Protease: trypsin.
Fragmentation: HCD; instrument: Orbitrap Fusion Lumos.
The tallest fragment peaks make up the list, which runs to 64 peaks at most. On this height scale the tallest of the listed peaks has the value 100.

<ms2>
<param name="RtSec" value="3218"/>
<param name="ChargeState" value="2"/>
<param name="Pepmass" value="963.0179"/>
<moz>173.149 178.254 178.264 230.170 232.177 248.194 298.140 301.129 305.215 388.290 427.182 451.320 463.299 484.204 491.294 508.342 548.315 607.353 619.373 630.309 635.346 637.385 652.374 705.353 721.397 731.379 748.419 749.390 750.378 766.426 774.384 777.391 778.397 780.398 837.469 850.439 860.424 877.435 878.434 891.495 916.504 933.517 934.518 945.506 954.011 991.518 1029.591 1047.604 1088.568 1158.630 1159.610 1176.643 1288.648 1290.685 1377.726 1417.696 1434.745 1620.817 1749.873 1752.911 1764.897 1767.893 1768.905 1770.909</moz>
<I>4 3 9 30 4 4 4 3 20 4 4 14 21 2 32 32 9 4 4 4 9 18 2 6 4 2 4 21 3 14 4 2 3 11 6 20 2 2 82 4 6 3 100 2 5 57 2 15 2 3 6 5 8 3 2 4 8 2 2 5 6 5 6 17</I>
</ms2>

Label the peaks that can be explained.
451.320 is y1, 508.342 is y2, 637.385 is y3, 766.426 is y4, 837.469 is y5, 934.518 is y6, 1047.604 is y7, 1176.643 is y8, 1290.685 is y9, 1377.726 is y10, 1434.745 is y11, 491.294 is b1, 548.315 is b2, 635.346 is b3, 749.390 is b4, 878.434 is b5, 991.518 is b6, 1088.568 is b7, 1159.610 is b8, 1288.648 is b9, 1417.696 is b10, 619.373 is y3-H2O, 748.419 is y4-H2O, 916.504 is y6-H2O, 1029.591 is y7-H2O, 1158.630 is y8-H2O, 731.379 is b4-H2O, 860.424 is b5-H2O, 463.299 is a1, 607.353 is a3, 721.397 is a4, 850.439 is a5, 954.011 is p-H2O++, 298.140 is internal PAE, 427.182 is internal PAEE, 484.204 is internal PAEEG, 305.215 is whole tag

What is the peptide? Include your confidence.
[TMTpro]-WGSNELPAEEGK[TMTpro]
How sure: confident

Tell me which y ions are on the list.
y1, y2, y3, y4, y5, y6, y7, y8, y9, y10 and y11.

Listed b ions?
b1, b2, b3, b4, b5, b6, b7, b8, b9 and b10.